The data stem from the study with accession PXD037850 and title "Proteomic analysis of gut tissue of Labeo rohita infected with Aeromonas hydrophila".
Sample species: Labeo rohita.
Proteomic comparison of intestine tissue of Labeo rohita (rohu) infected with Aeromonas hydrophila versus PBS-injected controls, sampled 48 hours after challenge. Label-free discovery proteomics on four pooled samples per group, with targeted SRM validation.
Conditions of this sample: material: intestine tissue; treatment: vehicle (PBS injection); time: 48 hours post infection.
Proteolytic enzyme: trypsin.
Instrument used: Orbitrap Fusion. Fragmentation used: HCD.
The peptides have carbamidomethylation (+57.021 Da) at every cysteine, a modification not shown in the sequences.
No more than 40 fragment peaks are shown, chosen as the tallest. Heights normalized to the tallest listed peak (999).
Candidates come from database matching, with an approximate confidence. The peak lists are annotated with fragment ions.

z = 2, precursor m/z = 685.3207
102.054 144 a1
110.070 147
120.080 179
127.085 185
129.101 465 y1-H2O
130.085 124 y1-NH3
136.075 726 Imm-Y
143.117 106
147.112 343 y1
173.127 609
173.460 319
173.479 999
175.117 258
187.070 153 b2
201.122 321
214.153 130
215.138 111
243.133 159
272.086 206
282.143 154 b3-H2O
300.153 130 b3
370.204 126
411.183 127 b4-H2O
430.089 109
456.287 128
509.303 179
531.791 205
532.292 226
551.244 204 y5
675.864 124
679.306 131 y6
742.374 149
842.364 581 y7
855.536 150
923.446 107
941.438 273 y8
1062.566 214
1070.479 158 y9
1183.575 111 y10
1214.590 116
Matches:
* EGLEVYQSGMEK - 0.50
* EGIEVYQSGMEK - 0.50
These differ only by I and L, which have the same mass.
Precursor neutral mass: 1368.627 Da